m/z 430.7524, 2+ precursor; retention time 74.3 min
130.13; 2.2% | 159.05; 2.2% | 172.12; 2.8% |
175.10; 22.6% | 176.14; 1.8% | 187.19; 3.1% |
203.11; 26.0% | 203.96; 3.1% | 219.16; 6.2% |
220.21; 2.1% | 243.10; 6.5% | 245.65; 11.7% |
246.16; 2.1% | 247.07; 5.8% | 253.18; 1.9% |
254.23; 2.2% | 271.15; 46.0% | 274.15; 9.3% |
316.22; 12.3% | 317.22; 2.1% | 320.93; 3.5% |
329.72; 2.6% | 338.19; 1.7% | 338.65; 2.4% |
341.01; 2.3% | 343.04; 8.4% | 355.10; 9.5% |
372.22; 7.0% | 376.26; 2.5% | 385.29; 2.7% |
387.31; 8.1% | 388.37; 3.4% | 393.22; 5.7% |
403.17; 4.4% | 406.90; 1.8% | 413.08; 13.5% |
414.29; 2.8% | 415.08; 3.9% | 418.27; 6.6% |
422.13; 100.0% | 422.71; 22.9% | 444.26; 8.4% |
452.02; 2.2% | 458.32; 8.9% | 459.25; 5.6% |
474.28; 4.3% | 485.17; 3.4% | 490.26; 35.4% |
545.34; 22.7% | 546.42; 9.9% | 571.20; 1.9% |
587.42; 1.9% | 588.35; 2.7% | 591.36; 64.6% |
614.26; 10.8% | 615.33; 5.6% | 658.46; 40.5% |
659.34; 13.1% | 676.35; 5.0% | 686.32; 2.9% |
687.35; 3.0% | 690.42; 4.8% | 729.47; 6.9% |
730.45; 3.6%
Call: MALSALVR
Match probability: 0.99
Modified residues: none; Bond coverage: 7 of 7; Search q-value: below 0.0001; Protein: Non-specific serine/threonine protein kinase (AB1Y20_000775, A0AB34K5W0); Position in protein: 1355-1362; Species: Prymnesium parvum; Order not fixed by the main ion series: none
Interpreted peaks: y1 or a2 (175.10), b2 (203.11), y2 (274.15), b3 (316.22), y6^2 (329.72), b4-H2O (385.29), y3 (387.31), b4 (403.17), precursor-H2O^2 (422.13), precursor-NH3^2 (422.71), y4 (458.32), b5 (474.28), y5 (545.34), y5 isotope (546.42), b6 (587.42), y6 (658.46), y6 isotope (659.34), b7 (686.32), y7 (729.47), y7 isotope (730.45)

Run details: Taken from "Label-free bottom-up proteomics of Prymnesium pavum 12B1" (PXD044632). The sample material stems from Prymnesium parvum. Sample details: strain: 12B1; material: lyophilized cell pellet; extract: tryptic peptides (urea/SDS lysate). The digestion used trypsin. Instrument: Orbitrap Fusion (fragmentation by CID). Fragment masses are of low resolution, good to about 0.5 m/z.